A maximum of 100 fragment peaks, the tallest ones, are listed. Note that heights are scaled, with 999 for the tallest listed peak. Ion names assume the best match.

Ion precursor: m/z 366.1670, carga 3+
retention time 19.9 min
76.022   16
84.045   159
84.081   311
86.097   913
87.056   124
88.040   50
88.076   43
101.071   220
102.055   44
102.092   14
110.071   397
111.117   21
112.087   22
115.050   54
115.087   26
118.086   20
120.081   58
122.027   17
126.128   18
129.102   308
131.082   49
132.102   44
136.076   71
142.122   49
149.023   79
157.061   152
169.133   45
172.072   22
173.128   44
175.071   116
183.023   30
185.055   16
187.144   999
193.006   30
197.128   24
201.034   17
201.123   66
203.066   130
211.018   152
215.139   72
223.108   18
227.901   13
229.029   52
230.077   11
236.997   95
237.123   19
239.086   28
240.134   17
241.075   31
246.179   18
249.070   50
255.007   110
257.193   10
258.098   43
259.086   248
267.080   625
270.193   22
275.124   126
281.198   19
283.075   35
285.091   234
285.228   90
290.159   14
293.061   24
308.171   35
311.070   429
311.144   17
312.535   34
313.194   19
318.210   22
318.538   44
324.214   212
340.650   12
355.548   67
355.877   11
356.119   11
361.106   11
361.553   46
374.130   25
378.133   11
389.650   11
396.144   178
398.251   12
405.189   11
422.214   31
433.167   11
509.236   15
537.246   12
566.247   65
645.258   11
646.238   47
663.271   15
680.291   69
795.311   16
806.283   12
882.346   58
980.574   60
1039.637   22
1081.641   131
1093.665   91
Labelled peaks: 122.027 -> y1 +C; 259.086 -> y2 +H; 396.144 -> y3 +H; 566.247 -> y5 +GI; 680.291 -> y6 +N; 340.650 -> y6^2; 795.311 -> y7 +D; 882.346 -> y8 +S; 215.139 -> b2 +TL; 241.075 -> y2-H2O; 378.133 -> y3-H2O; 663.271 -> y6-NH3; 389.650 -> y7-NH3^2; 433.167 -> y8-NH3^2; 197.128 -> b2-H2O; 187.144 -> a2; 308.171 -> int. GIH; 374.130 -> int. SDNG; 422.214 -> int. NGIH; 86.097 -> immonium L/I; 87.056 -> immonium N; 88.040 -> immonium D; 110.071 -> immonium H
Suggested sequence: TLSDNGIHHC [confident, 99%]
Modifications: none | Theoretical neutral mass: 1095.4767 Da | Mass error: +2.2 ppm | Matched intensity: 38% | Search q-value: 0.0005 | Taxon: Homo sapiens

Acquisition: The sample was prepared from Homo sapiens. Immunopeptidomics study profiling the HLA class I ligandome (peptides presented by HLA class I) of the colorectal cancer cell line HCT15 carrying beta-2-microglobulin (HCT15/b2m). HLA class I complexes were immunoprecipitated with the W6/32 antibody and the eluted peptides analysed by LC-MS/MS; a single run is deposited. The samples were not digested with a protease. The mass spectrometer was Q Exactive.